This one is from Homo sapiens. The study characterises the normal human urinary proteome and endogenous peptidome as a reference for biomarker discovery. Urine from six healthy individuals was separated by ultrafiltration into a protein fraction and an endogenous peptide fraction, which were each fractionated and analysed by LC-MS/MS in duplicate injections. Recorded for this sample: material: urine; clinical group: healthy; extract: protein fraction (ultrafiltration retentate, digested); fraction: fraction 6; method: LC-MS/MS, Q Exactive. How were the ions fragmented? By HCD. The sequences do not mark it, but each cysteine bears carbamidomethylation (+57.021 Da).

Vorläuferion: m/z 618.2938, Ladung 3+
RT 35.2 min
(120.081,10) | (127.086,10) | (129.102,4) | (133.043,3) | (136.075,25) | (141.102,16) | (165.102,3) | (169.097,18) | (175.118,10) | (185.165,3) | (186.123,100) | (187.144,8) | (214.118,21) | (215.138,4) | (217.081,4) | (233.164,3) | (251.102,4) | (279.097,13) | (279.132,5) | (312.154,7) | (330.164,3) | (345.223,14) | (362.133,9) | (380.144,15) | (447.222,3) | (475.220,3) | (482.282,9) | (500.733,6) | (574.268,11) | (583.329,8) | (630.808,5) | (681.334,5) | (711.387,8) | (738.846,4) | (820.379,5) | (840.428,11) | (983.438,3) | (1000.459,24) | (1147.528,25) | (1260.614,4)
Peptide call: NVYDTLFCEQTHGLR [very high]
Mods: only the fixed ones | Calculated monoisotopic mass: 1851.8574 Da | Mass error: +1.2 ppm | Intensity explained: 85% | Cleavages seen: 12 of 14 | Protein: Lysosomal acid phosphatase (ACP2, P11117) | Location: 205-219 | Precursor neutral mass: 1851.860 Da | Stretches of unproven order: N1-V2, G13-L14
Annotation:
ion	m/z
Imm-F	120.081
Imm-C(cam)	133.043
Imm-Y	136.075
y1	175.118
a2	186.123
internal TL-CO	187.144
b2	214.118
internal TL	215.138
internal DT	217.081
internal YD-CO	251.102
internal YD	279.097
internal DTL-H2O	312.154
internal DTL	330.164
y3	345.223
internal YDT-H2O	362.133
internal YDT	380.144
y4	482.282
y8++	500.733
y9++	574.268
y5	583.329
y10++	630.808
y11++	681.334
y6	711.387
y12++	738.846
y13++	820.379
y7	840.428
y8-NH3	983.438
y8	1000.459
y9	1147.528
y10	1260.614